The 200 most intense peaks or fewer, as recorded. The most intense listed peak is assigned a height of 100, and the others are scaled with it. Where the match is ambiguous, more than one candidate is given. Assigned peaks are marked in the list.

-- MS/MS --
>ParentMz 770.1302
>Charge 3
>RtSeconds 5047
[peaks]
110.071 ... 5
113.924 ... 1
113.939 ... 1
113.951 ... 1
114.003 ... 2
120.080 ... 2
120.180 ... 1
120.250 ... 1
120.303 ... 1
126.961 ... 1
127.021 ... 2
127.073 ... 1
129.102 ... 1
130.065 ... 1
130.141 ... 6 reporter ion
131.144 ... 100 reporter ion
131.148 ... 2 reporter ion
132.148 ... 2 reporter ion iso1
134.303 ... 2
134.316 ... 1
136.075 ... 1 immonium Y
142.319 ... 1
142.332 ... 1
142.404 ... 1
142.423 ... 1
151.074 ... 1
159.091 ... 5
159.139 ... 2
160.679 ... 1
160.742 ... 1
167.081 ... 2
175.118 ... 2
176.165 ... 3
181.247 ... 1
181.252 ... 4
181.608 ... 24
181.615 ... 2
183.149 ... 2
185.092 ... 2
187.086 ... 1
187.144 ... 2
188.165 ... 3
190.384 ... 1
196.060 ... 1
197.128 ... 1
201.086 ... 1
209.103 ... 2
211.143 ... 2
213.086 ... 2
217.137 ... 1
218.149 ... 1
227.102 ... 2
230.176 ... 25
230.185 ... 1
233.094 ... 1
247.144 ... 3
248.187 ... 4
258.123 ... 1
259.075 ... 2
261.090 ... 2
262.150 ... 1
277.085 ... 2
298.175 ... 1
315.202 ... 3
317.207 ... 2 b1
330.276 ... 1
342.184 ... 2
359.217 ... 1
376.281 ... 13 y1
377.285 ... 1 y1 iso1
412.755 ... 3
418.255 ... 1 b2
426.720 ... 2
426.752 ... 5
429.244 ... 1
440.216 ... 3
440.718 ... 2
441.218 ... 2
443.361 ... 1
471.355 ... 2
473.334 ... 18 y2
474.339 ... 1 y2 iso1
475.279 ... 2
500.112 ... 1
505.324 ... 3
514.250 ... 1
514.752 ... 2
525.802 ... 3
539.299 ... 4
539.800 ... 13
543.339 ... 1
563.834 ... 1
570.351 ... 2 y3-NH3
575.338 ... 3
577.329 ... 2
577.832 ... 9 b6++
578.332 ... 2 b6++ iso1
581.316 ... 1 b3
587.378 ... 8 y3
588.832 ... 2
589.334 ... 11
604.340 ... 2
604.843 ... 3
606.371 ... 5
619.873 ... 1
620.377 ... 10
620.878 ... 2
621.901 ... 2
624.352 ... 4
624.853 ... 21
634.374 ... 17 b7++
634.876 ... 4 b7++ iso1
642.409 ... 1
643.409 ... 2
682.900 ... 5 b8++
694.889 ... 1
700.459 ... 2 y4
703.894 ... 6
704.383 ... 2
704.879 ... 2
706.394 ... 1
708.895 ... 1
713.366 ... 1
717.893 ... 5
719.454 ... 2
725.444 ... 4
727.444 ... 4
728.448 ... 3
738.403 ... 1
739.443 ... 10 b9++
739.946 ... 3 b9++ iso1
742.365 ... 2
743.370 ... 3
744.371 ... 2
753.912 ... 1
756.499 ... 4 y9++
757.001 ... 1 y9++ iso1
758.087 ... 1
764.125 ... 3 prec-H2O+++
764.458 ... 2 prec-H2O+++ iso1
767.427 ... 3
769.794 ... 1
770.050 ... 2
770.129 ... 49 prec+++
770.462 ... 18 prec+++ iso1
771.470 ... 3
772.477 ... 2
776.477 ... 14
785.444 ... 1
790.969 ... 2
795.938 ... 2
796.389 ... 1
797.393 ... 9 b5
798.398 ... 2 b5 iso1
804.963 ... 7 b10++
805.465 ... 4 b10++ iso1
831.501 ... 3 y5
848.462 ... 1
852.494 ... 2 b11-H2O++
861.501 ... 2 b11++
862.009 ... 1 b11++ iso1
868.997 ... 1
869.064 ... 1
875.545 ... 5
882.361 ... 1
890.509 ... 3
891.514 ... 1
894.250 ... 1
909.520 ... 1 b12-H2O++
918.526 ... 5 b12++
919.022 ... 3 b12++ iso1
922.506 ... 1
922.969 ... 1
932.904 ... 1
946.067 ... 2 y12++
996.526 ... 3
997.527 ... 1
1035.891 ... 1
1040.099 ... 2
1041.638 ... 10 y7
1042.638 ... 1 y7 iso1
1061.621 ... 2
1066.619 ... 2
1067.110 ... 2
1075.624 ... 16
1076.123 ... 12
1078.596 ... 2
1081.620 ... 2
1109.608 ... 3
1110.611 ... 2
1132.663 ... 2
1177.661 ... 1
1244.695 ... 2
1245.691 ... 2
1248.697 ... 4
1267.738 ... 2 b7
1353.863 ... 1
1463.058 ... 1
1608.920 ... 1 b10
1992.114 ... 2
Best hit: (+229.16)-STYTDK(+229.16)LPLMINPK(+229.16), probability 0.99
PTMs: a TMT 6/10/11-plex tag on the N-terminus, a TMT 6/10/11-plex tag on K6 and a TMT 6/10/11-plex tag on K14; Mass error: +9.0 ppm; Share of listed intensity explained: 44%; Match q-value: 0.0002; Protein match: DNA polymerase I (polA, P00582); Species: Escherichia coli; Observed mass: 2307.369 Da; Residues the ladder does not order: T4-D5

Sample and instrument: organism=Escherichia coli. The enzyme used for digestion was trypsin. Acquisition: HCD on Orbitrap Fusion.